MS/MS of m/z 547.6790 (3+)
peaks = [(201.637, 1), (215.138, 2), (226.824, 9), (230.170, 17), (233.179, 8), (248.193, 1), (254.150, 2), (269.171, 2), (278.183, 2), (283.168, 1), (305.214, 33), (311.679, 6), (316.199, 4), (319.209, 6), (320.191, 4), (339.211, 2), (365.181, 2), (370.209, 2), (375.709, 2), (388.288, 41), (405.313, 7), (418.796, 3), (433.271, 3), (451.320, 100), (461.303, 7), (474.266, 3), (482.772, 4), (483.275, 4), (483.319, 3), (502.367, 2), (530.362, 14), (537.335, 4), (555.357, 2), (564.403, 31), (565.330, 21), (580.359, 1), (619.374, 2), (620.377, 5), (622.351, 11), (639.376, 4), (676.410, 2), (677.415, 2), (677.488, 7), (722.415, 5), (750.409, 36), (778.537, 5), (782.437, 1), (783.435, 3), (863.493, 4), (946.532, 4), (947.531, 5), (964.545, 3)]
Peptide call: (tmtpro)-PYGQITLLK(tmtpro) (99%)
Explained intensity: 59%
Bond coverage: 7 of 8
Protein match: Hydroxymethylbilane synthase (hemC, Q6MHU0)
Organism: Bdellovibrio bacteriovorus
Observed mass: 1640.015 Da
Order not shown by the fragments: P1-Y2
Fragment matches:
ion	m/z
y1	451.320
b4	750.409
cleaved tag	305.214
y2	564.403
b2	565.330
b3	622.351
y3	677.488
a4	722.415
y4	778.537
b6-H2O 13C	947.531
b5	863.493
b6-H2O	946.532
a2	537.335
b6	964.545
internal IT	215.138

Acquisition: Proteolytic enzyme: trypsin. Acquisition was done on Orbitrap Fusion Lumos.